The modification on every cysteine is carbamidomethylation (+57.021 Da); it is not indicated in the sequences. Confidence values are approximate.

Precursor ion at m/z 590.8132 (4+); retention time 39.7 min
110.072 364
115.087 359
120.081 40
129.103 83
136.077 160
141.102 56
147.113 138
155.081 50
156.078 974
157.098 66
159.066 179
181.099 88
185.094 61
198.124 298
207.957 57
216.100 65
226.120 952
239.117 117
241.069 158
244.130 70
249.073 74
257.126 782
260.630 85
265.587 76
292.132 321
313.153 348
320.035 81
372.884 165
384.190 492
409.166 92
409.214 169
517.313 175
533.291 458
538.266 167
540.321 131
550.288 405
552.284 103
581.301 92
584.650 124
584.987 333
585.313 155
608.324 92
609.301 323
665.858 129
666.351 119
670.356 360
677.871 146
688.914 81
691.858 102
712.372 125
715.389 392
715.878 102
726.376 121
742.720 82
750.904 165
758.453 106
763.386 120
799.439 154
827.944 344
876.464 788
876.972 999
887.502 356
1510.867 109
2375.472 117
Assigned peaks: y1 = 156.078, y2 = 257.126, y5 = 540.321, y7 = 726.376, y12++ = 665.858, y13++ = 715.389, y14++ = 750.904, y15++ = 799.439, y15+++ = 533.291, y16++ = 827.944, y16+++ = 552.284, y17++ = 876.464, y17+++ = 584.650, y18+++ = 608.324, y21+++ = 712.372, b2 = 226.120, b5 = 538.266, b6 = 609.301, b8 = 763.386, y2-H2O = 239.117, a2 = 198.124, int. PG = 155.081, int. PS-CO = 157.098, int. PS = 185.094, int. SQ = 216.100, int. QPS = 313.153, int. PSQA = 384.190, Imm-H = 110.072, y17++ 13C = 876.972
Leading candidate: PQPSQAPGPAVHRPVDADGLITH (99%)
Monoisotopic mass: 2359.2033 Da
Error: +8.6 ppm
Backbone bonds with an ion: 12 of 22
Precursor neutral mass: 2359.224 Da

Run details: Sample from Homo sapiens. Fragmentation: HCD.